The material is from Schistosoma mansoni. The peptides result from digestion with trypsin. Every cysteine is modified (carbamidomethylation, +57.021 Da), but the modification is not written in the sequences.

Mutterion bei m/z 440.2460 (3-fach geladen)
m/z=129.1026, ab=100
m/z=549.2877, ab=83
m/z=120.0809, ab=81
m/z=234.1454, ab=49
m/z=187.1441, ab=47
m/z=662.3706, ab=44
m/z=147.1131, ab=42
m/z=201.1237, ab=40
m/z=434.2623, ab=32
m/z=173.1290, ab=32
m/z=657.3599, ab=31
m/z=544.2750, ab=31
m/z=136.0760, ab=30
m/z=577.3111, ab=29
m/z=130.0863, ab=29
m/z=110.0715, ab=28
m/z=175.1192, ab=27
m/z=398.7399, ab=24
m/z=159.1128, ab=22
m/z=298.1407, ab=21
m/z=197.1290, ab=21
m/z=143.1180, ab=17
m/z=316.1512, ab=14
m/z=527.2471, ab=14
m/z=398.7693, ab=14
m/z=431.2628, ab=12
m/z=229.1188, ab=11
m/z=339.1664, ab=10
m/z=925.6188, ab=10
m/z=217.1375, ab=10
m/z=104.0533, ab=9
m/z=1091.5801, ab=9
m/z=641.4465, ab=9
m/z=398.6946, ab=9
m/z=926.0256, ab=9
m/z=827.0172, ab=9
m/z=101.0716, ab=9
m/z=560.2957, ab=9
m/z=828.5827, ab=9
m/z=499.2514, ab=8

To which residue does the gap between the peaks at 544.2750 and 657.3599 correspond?
The match is leucine or isoleucine (L/I): gap 113.0849, residue mass 113.0841.

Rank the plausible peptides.
* VKDSNILDSLSK (almost certain)

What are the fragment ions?
147.1131 y1 | 234.1454 y2 | 434.2623 y4 | 549.2877 y5 | 662.3706 y6 | 544.2750 b5 | 657.3599 b6 | 129.1026 y1-H2O | 130.0863 y1-NH3 | 527.2471 b5-NH3 | 298.1407 int(LDS-H2O) | 316.1512 int(LDS)

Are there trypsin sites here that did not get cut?
The missed-cleavage count is 1, with no cut after K2.